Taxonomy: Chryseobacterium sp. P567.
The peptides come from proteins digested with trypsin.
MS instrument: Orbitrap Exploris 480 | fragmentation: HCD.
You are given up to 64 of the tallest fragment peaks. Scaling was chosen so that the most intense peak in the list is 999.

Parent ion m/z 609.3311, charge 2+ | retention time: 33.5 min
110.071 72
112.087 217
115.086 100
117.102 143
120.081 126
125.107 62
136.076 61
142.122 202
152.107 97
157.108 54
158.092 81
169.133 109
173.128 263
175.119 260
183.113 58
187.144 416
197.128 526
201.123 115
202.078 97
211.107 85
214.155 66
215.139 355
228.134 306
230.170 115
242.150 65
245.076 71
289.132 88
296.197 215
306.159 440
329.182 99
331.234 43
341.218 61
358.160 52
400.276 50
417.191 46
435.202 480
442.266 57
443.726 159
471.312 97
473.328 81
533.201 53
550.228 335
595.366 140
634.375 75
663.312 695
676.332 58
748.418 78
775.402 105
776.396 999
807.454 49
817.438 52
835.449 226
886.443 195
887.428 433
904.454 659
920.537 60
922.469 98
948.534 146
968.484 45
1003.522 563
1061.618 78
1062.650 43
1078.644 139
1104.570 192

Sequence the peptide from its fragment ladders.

A neutral mass of 1216.648 Da follows from the precursor at m/z 609.3311 with charge 2+.

y ladder, read from the C-terminal end, beginning with water plus a proton (19.018):
y1 175.119: +156.101 = R
y2 306.159: +131.040 = M
y3 435.202: +129.043 = E
y4 550.228: +115.026 = D
y5 663.312: +113.084 = L/I
y6 776.396: +113.084 = L/I
y7 904.454: +128.058 = Q
y8 1003.522: +99.068 = V
y9 1104.570: +101.048 = T
Mass difference, last y ion to MH+: 113.08 = L/I

b ions in order from the N-terminus, measured from a proton (1.007):
b2 215.139: +214.132 = a gap, perhaps L/I + T
b4 442.266: +227.127 = a gap, perhaps A + R, or L/I + N, or Q + V

So the match is LTVQLLDEMR, and its mass works out to 1216.649 Da. The mass differences alone cannot distinguish L from I.

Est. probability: 0.99
Peak identities: 112.087 -> immonium R-NH3, 157.108 -> y1-H2O, 158.092 -> y1-NH3, 173.128 -> internal-TV-CO, 175.119 -> y1, 183.113 -> internal-TV-H2O, 187.144 -> a2, 197.128 -> b2-H2O, 201.123 -> internal-TV, 214.155 -> internal-QL-CO, 215.139 -> b2, 228.134 -> internal-VQ, 242.150 -> internal-QL, 245.076 -> internal-DE, 289.132 -> y2-NH3, 296.197 -> b3-H2O, 306.159 -> y2, 329.182 -> internal-TVQ, 341.218 -> internal-VQL, 358.160 -> internal-LDE, 417.191 -> y3-H2O, 435.202 -> y3, 442.266 -> b4, 443.726 -> y7-H2O 2+, 533.201 -> y4-NH3, 550.228 -> y4, 663.312 -> y5, 776.396 -> y6, 886.443 -> y7-H2O, 887.428 -> y7-NH3, 904.454 -> y7, 1003.522 -> y8, 1104.570 -> y9